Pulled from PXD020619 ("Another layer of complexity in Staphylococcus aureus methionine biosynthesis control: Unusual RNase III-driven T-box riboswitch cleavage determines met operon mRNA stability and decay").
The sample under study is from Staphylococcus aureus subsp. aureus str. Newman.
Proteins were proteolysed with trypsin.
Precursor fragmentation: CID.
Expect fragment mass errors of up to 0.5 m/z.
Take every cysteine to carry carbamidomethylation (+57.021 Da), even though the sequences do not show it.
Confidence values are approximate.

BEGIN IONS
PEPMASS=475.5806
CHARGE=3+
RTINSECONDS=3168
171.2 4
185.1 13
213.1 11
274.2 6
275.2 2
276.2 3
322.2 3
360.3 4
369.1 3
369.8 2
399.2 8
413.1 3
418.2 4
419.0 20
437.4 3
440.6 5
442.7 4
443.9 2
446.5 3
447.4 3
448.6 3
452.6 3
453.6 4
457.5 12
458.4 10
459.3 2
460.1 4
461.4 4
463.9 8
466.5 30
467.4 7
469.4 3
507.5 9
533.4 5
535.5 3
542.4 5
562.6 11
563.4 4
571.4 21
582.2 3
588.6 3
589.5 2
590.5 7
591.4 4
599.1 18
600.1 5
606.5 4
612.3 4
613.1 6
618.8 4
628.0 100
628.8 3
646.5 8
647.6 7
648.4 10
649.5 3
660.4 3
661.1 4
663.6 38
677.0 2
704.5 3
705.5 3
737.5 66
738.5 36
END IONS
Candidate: VAIQTDAHDYVGK[Label:13C(6)15N(2)], 0.40; or none of these, 0.60
Precursor neutral mass: 1423.720 Da
Fragment annotation:
171.2: b2
419.0: b8++ or y11+++
507.5: y9++
571.4: y10++
628.0: y11++
663.6: y12++